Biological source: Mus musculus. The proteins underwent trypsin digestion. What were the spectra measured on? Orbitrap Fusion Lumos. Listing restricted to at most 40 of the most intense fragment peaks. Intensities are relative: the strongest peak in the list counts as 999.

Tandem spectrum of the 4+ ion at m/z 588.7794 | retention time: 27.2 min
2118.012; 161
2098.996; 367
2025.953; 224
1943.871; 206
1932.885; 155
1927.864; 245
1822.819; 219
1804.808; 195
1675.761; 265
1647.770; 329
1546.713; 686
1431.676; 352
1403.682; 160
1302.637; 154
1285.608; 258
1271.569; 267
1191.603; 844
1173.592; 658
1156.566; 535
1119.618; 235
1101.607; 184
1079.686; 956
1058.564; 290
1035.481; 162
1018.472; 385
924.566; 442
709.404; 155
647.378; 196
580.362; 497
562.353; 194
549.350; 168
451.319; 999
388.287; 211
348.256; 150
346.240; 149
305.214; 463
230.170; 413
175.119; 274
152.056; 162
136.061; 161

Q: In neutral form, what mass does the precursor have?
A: The calculation (m/z − 1.00728) × 4 returns 2351.088 Da.

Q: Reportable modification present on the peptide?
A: Yes. To be listed: a TMTpro tag on the N-terminus, phosphorylation on S7 and a TMTpro tag on K14.

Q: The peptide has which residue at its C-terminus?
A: Lysine, K.

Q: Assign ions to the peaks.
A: 305.214 = cleaved tag | 451.319 = y1+ | 562.353 = y2-H2O+ | 580.362 = y2+ | 647.378 = b3+ | 709.404 = y3+ | 1058.564 = b7-H3PO4+ | 1173.592 = b8-H3PO4+ | 1271.569 = b8+ | 1302.637 = b9-H3PO4+ | 1431.676 = b10-H3PO4+

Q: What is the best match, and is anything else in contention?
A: (tmtpro)-RGEGERS(ph)DEENEEK(tmtpro) - 0.99

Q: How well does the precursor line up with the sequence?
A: The computed m/z is 588.7795; the error is therefore -0.1 ppm.

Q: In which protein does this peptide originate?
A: DNA-directed RNA polymerase III subunit RPC7 (Polr3g, Q6NXY9), residues 152 to 165.

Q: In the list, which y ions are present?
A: y1, y2 and y3.